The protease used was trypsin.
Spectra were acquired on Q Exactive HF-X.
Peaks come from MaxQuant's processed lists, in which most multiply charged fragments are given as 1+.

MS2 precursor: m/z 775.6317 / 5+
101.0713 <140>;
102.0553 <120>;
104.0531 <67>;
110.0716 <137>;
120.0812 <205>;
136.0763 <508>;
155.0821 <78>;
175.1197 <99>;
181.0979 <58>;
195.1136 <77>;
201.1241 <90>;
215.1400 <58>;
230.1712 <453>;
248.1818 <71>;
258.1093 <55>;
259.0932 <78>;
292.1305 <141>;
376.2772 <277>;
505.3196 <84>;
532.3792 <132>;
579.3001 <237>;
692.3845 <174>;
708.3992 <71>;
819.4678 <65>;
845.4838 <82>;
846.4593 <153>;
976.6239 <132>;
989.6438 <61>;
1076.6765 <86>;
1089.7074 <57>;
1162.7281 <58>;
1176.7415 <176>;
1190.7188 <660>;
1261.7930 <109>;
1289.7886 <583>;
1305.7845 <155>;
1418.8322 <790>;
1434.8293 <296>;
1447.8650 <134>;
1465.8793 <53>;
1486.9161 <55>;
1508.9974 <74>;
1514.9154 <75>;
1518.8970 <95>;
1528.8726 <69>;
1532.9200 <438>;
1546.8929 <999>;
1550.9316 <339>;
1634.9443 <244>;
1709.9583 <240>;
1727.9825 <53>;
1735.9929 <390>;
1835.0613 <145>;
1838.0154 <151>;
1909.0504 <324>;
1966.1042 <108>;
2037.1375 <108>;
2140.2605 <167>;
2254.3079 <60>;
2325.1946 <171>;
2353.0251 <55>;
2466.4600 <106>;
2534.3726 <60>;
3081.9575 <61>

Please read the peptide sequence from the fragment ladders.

The precursor ion (m/z 775.6317, charge 5+) has a neutral mass of 3873.122 Da.

y ions: C-terminus first, starting mass water plus a proton (19.018):
y1 376.2772: +357.2594 = K(+229.16)
y2 505.3196: +129.0424 = E
y4 976.6239: +471.3043 = a gap consistent with K(+229.16) + N
y5 1089.7074: +113.0835 = L/I
y6 1176.7415: +87.0341 = S
y7 1305.7845: +129.0430 = E
y8 1434.8293: +129.0448 = E
y10 1634.9443: +200.1150 = a gap consistent with L/I + S, or T + V
y11 1735.9929: +101.0486 = T
y12 1835.0613: +99.0684 = V
y13 1966.1042: +131.0429 = M
y14 2037.1375: +71.0333 = A
From the last y ion up to MH+: 1836.99 = an unresolved gap

b ions read from the N-terminal end; the starting point is a proton (1.007):
b? 989.6438: +988.6365 = an unresolved gap
b? 1076.6765: +87.0327 = S
b? 1190.7188: +114.0423 = N
b? 1289.7886: +99.0698 = V
b? 1418.8322: +129.0436 = E
b? 1546.8929: +128.0607 = Q
b? 1709.9583: +163.0654 = Y
b? 1838.0154: +128.0571 = Q
b? 1909.0504: +71.0350 = A

Reading, N- to C-terminus: [988.6365 Da]SNVEQYQAMVT[200.1150 Da]EESL[471.3043 Da]EK(tmt) (unresolved stretches are given as masses). L = Leu or Ile.

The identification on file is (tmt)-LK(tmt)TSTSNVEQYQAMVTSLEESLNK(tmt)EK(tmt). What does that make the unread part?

988.6365: (tmt)-LK(tmt)TST, 988.632 by calculation
200.1150: SL, 200.116 by calculation
471.3043: NK(tmt), 471.301 by calculation
Its calculated mass is 3873.122 Da, and the precursor gives 3873.122.

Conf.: 99%
What each peak is:
- immonium Q, 101.0713
- immonium E, 102.0553
- immonium M, 104.0531
- immonium Y, 136.0763
- internal VT, 201.1241
- whole tag, 230.1712
- internal EQ, 258.1093
- internal EE, 259.0932
- internal QY, 292.1305
- y1, 376.2772
- y2, 505.3196
- y4, 976.6239
- b5, 989.6438
- b6, 1076.6765
- y5, 1089.7074
- a7, 1162.7281
- y6, 1176.7415
- b7, 1190.7188
- a8, 1261.7930
- b8, 1289.7886
- y7, 1305.7845
- b9, 1418.8322
- y8, 1434.8293
- a10, 1518.8970
- b10-H2O, 1528.8726
- b10, 1546.8929
- y10, 1634.9443
- b11, 1709.9583
- y11, 1735.9929
- y12, 1835.0613
- b12, 1838.0154
- b13, 1909.0504
- y13, 1966.1042
- y14, 2037.1375